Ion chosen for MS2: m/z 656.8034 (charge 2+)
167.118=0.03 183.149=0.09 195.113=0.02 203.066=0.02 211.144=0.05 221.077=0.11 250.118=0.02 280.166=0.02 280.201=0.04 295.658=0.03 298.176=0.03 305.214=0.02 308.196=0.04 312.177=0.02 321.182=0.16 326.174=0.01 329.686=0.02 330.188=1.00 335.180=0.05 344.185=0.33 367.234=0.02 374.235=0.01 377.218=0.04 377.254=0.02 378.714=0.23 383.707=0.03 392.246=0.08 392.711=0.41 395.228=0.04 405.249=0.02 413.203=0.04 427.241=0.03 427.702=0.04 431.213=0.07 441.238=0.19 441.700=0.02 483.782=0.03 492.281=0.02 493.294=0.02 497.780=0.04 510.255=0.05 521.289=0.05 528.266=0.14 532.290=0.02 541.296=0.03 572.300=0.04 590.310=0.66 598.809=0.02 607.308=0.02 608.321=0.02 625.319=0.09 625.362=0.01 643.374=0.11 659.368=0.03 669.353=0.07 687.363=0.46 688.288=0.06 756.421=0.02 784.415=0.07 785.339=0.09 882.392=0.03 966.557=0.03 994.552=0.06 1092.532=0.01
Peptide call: (tmtpro)-SES(ph)PPPLSD
Match confidence: 0.99
Explained intensity: 40%; Bonds covered: 6 of 8; Protein: Bromodomain-containing protein 3 (BRD3, Q15059); Neutral mass: 1311.592 Da; Termini: one end was not made by the enzyme
Matched peaks: 203.066 [y2-H2O], 221.077 [y2], 280.166 [PLS-H2O internal], 298.176 [PLS internal], 305.214 [intact tag], 308.196 [PPL internal], 392.246 [b1], 395.228 [PPLS internal], 405.249 [PPPL internal], 413.203 [y4-H2O], 431.213 [y4], 492.281 [PPPLS internal], 493.294 [a2], 510.255 [y5-H2O], 521.289 [b2], 528.266 [y5], 590.310 [b3-H3PO4], 607.308 [y6-H2O], 625.319 [y6], 687.363 [b4-H3PO4], 688.288 [b3], 784.415 [b5-H3PO4], 785.339 [b4], 882.392 [b5], 994.552 [b7-H3PO4], 1092.532 [b7]

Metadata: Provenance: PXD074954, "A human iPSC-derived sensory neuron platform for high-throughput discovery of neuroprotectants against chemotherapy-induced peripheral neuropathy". The origin of the sample is Homo sapiens. Conditions of this sample: run type: fraction series; extract: Fe-NTA phosphopeptide enrichment; fraction: 17. The proteins underwent trypsin digestion. The measurements used Orbitrap Ascend as the mass spectrometer and HCD for fragmentation.